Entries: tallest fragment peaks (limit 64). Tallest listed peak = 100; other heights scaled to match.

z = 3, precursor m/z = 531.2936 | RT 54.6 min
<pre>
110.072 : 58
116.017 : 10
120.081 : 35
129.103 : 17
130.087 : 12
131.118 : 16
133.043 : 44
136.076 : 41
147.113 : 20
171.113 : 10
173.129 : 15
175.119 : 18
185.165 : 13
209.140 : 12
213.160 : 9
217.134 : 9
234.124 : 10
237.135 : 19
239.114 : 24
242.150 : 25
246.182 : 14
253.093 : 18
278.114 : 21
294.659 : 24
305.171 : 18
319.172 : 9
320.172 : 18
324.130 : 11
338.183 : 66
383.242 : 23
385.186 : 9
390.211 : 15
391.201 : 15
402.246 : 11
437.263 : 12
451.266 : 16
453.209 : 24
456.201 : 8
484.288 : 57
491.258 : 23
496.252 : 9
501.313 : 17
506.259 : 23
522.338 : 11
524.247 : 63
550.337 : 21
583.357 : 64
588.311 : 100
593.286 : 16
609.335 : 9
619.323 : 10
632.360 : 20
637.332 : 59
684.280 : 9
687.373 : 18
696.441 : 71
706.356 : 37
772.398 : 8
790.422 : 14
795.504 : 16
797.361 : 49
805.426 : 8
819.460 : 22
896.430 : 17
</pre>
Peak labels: 147.11 = y1; 246.18 = y2; 383.24 = y3; 484.29 = y4; 583.36 = y5; 696.44 = y6; 795.50 = y7; 338.18 = b3; 453.21 = b4; 524.25 = b5; 637.33 = b6; 319.17 = b6^2; 797.36 = b7; 896.43 = b8; 129.10 = y1-H2O; 130.09 = y1-NH3; 687.37 = y12-H2O^2; 320.17 = b3-H2O; 619.32 = b6-H2O; 496.25 = b9-H2O^2; 173.13 = a2; 609.34 = a6; 185.17 = internal-VL-CO; 209.14 = internal-HV-CO; 213.16 = internal-VL; 237.14 = internal-HV; 239.11 = internal-TH; 253.09 = internal-HD; 324.13 = internal-HDA; 451.27 = internal-LVTH; 110.07 = imm. H; 133.04 = imm. C(cam)
Candidate: SLHDALC(+57.02)VLVTHVK (99%)
PTMs: carbamidomethylation on C7
Molecular formula: C70H118N20O20S
Theoretical neutral mass: 1590.8552 Da
Precursor error: +2.4 ppm
Cleavages seen: 11 of 13
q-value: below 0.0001
Stretches of unproven order: S1-H3

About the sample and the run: Digested with trypsin. Fragmentation mode: HCD.